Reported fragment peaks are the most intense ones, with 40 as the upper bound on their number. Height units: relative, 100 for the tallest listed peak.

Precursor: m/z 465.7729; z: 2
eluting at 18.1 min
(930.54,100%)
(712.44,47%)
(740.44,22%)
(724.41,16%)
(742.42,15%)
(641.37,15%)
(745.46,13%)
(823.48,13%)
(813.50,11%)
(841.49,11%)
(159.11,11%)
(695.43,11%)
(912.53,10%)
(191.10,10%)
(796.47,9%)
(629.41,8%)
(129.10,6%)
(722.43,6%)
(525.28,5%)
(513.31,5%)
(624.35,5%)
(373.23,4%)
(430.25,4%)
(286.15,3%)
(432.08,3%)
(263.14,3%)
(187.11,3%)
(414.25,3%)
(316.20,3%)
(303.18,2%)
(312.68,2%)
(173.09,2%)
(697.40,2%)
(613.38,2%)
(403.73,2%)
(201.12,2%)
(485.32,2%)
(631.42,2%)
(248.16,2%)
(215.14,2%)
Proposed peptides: {"REKVQVTA": "99%"}
Modified residues: none
Monoisotopic mass: 929.5294 Da
Intensity explained: 65%
Backbone bonds with an ion: 6 of 7
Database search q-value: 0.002
Source protein: Nucleoprotein TPR (TPR, P12270)
Residues: 1246-1253
Species: Homo sapiens
Precursor neutral mass: 929.531 Da
Order not fixed by the main ion series: R1-E2
Peak assignments:
| m/z | ion |
|---|---|
| 930.54 | prec |
| 712.44 | a6 |
| 740.44 | b6 |
| 641.37 | b5 |
| 823.48 | b7-H2O |
| 813.50 | a7 |
| 841.49 | b7 |
| 191.10 | y2 |
| 722.43 | b6-H2O |
| 513.31 | b4 |
| 624.35 | b5-NH3 |
| 286.15 | b2 |
| 414.25 | b3 |
| 312.68 | b5-NH3^2 |
| 173.09 | y2-H2O |
| 613.38 | a5 |
| 485.32 | a4 |
| 248.16 | b4-H2O^2 |

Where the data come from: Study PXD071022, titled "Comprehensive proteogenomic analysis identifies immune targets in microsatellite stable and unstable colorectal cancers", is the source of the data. Biological source: Homo sapiens. The sample: material: primary tumor tissue (large intestine); clinical group: colorectal adenocarcinoma; extract: HLA class I peptides (W6/32 immunoprecipitation). Digestion enzyme: none used. Source instrument: Orbitrap Ascend.